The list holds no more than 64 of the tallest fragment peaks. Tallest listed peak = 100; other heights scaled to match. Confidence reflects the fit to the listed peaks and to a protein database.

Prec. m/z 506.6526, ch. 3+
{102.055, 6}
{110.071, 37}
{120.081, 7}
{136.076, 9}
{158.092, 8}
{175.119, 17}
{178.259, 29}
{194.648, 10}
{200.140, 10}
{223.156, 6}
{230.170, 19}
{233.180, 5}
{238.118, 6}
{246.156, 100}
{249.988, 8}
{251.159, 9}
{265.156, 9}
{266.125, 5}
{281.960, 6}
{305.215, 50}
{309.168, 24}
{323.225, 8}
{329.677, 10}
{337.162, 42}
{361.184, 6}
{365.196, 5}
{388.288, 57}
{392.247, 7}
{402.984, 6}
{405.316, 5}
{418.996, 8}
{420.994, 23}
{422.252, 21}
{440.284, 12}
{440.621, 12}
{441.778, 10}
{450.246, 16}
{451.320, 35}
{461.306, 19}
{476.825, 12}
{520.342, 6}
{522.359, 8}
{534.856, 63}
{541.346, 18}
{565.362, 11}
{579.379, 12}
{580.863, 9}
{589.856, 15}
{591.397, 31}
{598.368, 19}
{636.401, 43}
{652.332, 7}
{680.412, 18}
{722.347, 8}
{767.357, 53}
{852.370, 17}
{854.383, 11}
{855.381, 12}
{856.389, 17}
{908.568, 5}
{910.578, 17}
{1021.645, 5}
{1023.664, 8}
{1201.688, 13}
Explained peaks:
imm H: 110.071
int GAH: 266.125
whole tag: 305.215
a4: 309.168
b4: 337.162
a5: 422.252
y7^3+: 440.284
y7^3+ 13C: 440.621
b6^2+: 441.778
b5: 450.246
y1: 451.320
y2: 522.359
y5^2+: 534.856
y3: 579.379
y6^2+: 591.397
y4: 636.401
Peptide candidates: {"AGAHLK[+304.2071]GGAK[+304.2071]": "99%"}
PTMs: a TMTpro tag on K6 and a TMTpro tag on K10; Formula: C55[13C]14H118N16[15N]4O17; Calculated mass: 1516.9335 Da; Share of listed intensity explained: 38%; Bonds covered: 7 of 9; Residues whose order the peaks leave open: A1-A3

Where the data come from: Source organism: Mus musculus. Conditions of this sample: material: heart. Proteins were cut into peptides with trypsin. Mass spectrometer Orbitrap Fusion Lumos, fragmentation HCD.